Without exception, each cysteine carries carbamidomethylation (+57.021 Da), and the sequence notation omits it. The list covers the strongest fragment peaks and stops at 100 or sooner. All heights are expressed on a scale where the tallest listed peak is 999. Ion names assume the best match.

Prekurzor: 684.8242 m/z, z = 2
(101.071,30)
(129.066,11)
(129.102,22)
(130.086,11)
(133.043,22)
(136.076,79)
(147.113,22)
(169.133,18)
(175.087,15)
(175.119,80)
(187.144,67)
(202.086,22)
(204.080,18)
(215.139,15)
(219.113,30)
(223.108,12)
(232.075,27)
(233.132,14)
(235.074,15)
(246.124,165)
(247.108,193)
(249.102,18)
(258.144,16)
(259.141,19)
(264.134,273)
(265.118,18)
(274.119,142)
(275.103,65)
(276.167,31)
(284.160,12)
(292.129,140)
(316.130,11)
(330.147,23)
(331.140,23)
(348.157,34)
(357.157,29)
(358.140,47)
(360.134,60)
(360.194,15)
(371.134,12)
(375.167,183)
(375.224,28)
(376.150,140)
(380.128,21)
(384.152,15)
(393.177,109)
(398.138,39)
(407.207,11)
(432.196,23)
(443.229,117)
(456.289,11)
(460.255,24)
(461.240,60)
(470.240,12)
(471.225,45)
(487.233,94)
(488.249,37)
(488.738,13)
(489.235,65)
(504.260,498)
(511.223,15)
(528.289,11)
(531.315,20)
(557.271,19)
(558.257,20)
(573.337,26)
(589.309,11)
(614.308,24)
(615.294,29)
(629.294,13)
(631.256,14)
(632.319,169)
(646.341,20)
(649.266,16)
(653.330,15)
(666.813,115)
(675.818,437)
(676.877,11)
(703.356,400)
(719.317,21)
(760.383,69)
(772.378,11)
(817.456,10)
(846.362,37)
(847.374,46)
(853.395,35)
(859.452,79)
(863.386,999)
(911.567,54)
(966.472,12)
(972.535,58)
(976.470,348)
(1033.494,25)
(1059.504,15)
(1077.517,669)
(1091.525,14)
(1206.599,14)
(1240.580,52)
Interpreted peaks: 101.071 (a1); 133.043 (imm C(cam)); 136.076 (imm Y); 175.119 (y1); 187.144 (int. TI-CO); 204.080 (int. CA-CO); 215.139 (int. TI); 232.075 (int. CA); 247.108 (int. YT-H2O); 259.141 (y2-NH3); 264.134 (a2); 265.118 (int. YT); 274.119 (b2-H2O); 275.103 (b2-NH3); 276.167 (y2); 292.129 (b2); 330.147 (int. PMT); 357.157 (int. QPM); 360.134 (int. CAQ); 375.167 (b3-H2O); 376.150 (b3-NH3); 393.177 (b3); 407.207 (y3); 432.196 (y7(2+)); 487.233 (y4-NH3); 488.249 (b4-H2O); 488.738 (y8(2+)); 489.235 (b4-NH3); 504.260 (y4); 614.308 (y5-H2O); 615.294 (y5-NH3); 632.319 (y5); 649.266 (b5-NH3); 675.818 (prec-H2O(2+)); 703.356 (y6); 719.317 (b6-H2O); 846.362 (y7-NH3); 847.374 (b7-H2O); 863.386 (y7); 976.470 (y8); 1059.504 (y9-H2O); 1077.517 (y9); 1240.580 (y10)
Proposed peptide: QYTICAQPMTR
Confidence: confident, 99%
Modified residues: only the fixed ones
Formula: C57H93N17O18S2
Error: +0.9 ppm
Neutral mass: 1367.634 Da

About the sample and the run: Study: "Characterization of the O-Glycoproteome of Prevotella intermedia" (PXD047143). The material is from Prevotella intermedia ATCC 25611 = DSM 20706. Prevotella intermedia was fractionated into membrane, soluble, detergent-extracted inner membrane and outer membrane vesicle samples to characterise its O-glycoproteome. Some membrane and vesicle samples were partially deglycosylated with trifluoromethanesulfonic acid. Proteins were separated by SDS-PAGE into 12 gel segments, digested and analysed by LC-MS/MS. Conditions of this sample: strain: ATCC 25611. Digest: trypsin. Spectrometer: Orbitrap Fusion Lumos.